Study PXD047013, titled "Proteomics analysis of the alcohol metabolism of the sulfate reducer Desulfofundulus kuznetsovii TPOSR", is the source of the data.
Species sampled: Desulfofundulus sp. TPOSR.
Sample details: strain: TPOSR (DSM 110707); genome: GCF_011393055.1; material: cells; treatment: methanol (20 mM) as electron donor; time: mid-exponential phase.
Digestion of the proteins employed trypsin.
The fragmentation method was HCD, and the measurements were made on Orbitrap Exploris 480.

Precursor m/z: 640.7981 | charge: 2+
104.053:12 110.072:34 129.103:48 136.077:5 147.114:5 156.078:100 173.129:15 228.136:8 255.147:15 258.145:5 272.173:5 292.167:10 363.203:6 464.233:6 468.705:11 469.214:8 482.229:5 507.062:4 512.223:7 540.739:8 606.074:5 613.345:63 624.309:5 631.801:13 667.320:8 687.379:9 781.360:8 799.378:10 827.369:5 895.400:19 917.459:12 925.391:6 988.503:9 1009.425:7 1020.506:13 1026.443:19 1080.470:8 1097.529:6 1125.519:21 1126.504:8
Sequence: SLGSHNANNMVH
ID confidence: 0.99
Could also be: none
Backbone bonds with an ion: 9 of 11
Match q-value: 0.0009
Order not shown by the fragments: S1-L2, N6-A7
Assigned peaks:
- imm(M), 104.053
- imm(H), 110.072
- y1, 156.078
- a2, 173.129
- y2, 255.147
- b3, 258.145
- b5-H2O, 464.233
- y8++, 468.705
- b5, 482.229
- y9++, 512.223
- y10++, 540.739
- p-H2O++, 631.801
- b7, 667.320
- b8, 781.360
- b9, 895.400
- b10-NH3, 1009.425
- b10, 1026.443
- y10, 1080.470
- b11, 1125.519